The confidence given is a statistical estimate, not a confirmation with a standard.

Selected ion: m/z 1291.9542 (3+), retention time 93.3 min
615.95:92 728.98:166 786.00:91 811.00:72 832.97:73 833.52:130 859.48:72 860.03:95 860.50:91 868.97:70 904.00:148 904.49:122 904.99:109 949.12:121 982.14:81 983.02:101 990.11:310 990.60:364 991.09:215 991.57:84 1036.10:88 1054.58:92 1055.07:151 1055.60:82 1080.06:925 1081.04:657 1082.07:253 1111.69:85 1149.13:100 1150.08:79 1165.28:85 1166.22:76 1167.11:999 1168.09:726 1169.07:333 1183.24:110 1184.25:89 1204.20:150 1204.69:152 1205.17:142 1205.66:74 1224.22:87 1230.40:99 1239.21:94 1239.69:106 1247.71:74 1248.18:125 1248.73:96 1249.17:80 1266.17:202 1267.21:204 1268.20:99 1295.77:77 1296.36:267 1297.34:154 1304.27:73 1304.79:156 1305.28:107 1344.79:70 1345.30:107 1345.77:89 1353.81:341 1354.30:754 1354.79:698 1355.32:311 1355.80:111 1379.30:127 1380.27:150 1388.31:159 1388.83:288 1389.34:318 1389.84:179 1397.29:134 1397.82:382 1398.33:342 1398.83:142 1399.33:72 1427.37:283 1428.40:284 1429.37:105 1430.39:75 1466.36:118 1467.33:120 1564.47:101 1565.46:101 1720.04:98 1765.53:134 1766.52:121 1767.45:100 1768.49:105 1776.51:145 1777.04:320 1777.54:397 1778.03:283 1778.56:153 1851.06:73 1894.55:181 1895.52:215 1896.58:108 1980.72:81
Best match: [TMT6plex]-SLWIGYSFLMHTAAGDEGGGQSLVSPGSC[Carbamidomethyl]LEDFR (secure, 99%)
Monoisotopic mass: 3872.8341 Da | Precursor error: +1.7 ppm | Intensity explained: 52% | Cleavages seen: 22 of 33 | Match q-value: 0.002 | Protein: Collagen alpha-2(IV) chain (COL4A2, P08572) | Position in protein: 1618-1651 | Observed mass: 3872.841 Da | Order not fixed by the main ion series: S1-W3, G15-D16, G20-Q21, G27-D32, F33-R34
Peak labels: y8 (983.02) | y9 (1080.06) | y10 (1167.11) | y11 (1266.17) | y12 (1379.30) | y13 (1466.36) | y17 (1765.53) | y18 (1894.55) | y24^2+ (1224.22) | y26^2+ (1345.77) | b3 (615.95) | b4 (728.98) | b5 (786.00) | b6 (949.12) | b7 (1036.10) | b8 (1183.24) | b9 (1296.36) | b10 (1427.37) | b11 (1564.47) | b12^2+ (832.97) | b13^2+ (868.97) | b14^2+ (904.49) | b16^2+ (990.60) | b17^2+ (1055.07) | b19^2+ (1111.69) | b21^2+ (1204.69) | b22^2+ (1247.71) | b23^2+ (1304.79) | b24^2+ (1354.30) | b25^2+ (1397.82) | b32^2+ (1777.04) | b8-H2O (1165.28) | b24-H2O^2+ (1344.79) | y9 iso1 (1081.04) | b8-H2O iso1 (1166.22) | y10 iso1 (1168.09) | b8 iso1 (1184.25) | b9 iso1 (1297.34) | b10 iso1 (1428.40) | y13 iso1 (1467.33) | b11 iso1 (1565.46) | y17 iso1 (1766.52) | y18 iso1 (1895.52)

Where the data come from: Species sampled: Homo sapiens. Sample conditions: material: lens capsule; fraction: 40% acetonitrile elution step. Proteolysis: trypsin. Acquired on Orbitrap Fusion with CID. Fragment m/z values are accurate only to about 0.5.